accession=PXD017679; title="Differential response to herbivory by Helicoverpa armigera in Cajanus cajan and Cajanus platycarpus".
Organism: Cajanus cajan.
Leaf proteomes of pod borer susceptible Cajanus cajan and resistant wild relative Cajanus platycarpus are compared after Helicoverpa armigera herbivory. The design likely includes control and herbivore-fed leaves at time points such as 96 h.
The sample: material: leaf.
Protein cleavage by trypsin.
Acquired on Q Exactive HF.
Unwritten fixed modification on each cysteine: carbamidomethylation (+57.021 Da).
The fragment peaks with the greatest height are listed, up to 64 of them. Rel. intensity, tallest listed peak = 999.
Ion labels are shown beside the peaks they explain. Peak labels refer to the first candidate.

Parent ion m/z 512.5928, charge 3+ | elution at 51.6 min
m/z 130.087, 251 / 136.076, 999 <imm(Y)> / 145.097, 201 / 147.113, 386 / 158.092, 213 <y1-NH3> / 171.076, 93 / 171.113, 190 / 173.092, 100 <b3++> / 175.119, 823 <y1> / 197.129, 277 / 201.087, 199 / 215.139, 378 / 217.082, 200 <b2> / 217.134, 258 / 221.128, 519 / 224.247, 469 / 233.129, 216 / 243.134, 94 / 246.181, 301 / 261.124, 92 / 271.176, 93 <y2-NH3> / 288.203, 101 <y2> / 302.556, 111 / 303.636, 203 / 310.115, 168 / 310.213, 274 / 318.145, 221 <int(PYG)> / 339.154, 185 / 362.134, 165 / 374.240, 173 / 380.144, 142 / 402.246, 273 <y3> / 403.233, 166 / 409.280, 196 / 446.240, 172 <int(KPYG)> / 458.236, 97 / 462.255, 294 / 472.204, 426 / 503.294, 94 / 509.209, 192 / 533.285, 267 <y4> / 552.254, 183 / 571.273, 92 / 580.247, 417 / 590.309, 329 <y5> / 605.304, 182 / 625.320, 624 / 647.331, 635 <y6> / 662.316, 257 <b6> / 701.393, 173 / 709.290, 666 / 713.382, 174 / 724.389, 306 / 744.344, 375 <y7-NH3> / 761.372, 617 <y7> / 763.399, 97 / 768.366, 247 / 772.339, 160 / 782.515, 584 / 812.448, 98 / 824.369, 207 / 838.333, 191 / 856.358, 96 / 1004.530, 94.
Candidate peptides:
1) TDKPYGINGGMNLR - 0.99
Elemental formula: C65H106N20O21S
Error: +0.2 ppm
Bonds covered: 10 of 13
Protein: Photosystem II 10 kDa polypeptide, chloroplastic (KK1_014449, A0A151SW65)
Location: 48-61
Residues the ladder does not order: T1-D2, P4-G6